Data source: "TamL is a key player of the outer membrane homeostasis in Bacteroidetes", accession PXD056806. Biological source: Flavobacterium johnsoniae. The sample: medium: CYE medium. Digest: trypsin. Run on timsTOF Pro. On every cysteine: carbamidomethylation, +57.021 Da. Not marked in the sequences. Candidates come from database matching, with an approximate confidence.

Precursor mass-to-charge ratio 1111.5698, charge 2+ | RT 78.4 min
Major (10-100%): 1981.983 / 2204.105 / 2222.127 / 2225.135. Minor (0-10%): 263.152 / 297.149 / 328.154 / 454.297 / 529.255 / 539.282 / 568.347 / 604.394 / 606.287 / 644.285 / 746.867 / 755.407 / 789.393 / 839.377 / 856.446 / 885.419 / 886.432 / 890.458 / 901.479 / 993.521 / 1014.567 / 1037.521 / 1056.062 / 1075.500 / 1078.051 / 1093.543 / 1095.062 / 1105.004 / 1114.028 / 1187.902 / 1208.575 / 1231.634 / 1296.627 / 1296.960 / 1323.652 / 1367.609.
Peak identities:
ion	m/z
y9	1093.543
y10	1208.575
b4	454.297
b5	568.347
b8	901.479
b9	1014.567
b7-NH3	755.407
parent	2222.127
Top candidate: QIVINGFEIDTPNLMYQAR
Conf.: 90%
Runners-up: none found
Modifications: none
Molecular formula: C99H156N26O30S
Calculated mass: 2221.1201 Da
Precursor mass error: +2.2 ppm
Backbone bonds with an ion: 5 of 18
Source protein: Pectin or pectate lyase-like protein Polysaccharide lyase family 1 (Fjoh_4098, A5FCG0)
Protein positions: 193-211
Taxon: Flavobacterium johnsoniae
Precursor neutral mass: 2221.125 Da
Order taken from the database: Q1-I4, G6-E8, T11-R19